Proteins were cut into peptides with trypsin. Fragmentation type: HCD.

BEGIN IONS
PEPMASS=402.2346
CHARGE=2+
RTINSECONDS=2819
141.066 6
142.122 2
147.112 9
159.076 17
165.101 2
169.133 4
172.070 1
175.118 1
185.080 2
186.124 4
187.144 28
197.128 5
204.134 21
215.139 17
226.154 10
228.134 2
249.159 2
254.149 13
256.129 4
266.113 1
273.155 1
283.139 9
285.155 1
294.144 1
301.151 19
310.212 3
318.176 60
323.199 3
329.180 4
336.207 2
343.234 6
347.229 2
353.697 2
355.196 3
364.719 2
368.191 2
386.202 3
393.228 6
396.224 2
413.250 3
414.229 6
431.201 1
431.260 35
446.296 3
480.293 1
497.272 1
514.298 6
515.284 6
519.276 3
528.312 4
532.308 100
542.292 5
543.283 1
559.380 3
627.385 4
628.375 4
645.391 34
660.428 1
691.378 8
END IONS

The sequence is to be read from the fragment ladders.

From precursor m/z 402.2346 and charge 2+, the neutral mass comes to 802.455 Da.

y ions in order from the C-terminus, measured from water plus a proton (19.018):
y1 147.112: +128.094 = K
y2 204.134: +57.022 = G
y3 318.176: +114.042 = N
y4 431.260: +113.084 = L/I
y5 532.308: +101.048 = T
y6 645.391: +113.083 = L/I
From the last y ion up to MH+: 158.07 = a gap that may be A + S, or G + T (this step gives no order)

These steps get as far as [158.07]LTLNGK, leaving the gaps open. L = Leu or Ile.

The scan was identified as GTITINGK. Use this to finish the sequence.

- GT: calculated 158.069, observed 158.07
Calculated mass 802.455 Da; observed 802.455 Da.

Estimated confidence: 99%
Assigned peaks:
141.066  b2-18
147.112  y1
159.076  b2
172.070  internal NG
186.124  y2-18
187.144  internal TI-28
197.128  internal TI-18
204.134  y2
215.139  internal TI
228.134  internal IN
254.149  b3-18
285.155  internal ING
301.151  y3-17
318.176  y3
323.199  y6^2
329.180  internal TIN
355.196  b4-18
364.719  y7-18^2
386.202  internal TING
393.228  p-18^2
413.250  y4-18
431.260  y4
514.298  y5-18
515.284  y5-17
532.308  y5
627.385  y6-18
645.391  y6